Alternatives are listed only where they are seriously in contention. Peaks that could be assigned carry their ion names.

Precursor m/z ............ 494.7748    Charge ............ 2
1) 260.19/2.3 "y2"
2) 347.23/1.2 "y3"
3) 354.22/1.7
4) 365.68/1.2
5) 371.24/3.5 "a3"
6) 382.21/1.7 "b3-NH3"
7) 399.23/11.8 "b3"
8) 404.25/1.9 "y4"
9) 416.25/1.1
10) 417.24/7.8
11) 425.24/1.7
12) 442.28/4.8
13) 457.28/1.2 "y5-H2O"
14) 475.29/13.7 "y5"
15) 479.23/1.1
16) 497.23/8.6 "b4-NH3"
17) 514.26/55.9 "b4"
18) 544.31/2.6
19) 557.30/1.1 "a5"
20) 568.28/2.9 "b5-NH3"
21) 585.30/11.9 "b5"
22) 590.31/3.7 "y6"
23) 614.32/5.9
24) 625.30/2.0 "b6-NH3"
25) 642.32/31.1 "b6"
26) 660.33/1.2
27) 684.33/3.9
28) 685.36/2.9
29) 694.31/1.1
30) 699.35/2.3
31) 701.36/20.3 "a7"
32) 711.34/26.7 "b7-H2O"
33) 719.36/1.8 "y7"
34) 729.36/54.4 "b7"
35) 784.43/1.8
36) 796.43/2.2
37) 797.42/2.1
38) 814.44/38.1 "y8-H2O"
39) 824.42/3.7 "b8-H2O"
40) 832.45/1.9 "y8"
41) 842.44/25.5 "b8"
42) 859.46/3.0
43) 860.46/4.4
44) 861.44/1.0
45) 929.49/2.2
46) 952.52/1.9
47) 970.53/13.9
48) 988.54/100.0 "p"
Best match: RLEN(deam)AGSLK
Estimated confidence: 99%
Chemical formula: C41H73N13O15
Precursor mass error: +0.1 ppm
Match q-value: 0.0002
Species: Homo sapiens
Precursor neutral mass: 987.535 Da
Order not shown by the fragments: none

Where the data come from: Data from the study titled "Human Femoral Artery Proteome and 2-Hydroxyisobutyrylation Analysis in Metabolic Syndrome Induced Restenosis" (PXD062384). The sample is from Homo sapiens. The digest was prepared with trypsin. Measurements were performed with timsTOF Pro as the instrument. Fragment m/z values are singly charged equivalents where a charge could be assigned, and as recorded otherwise.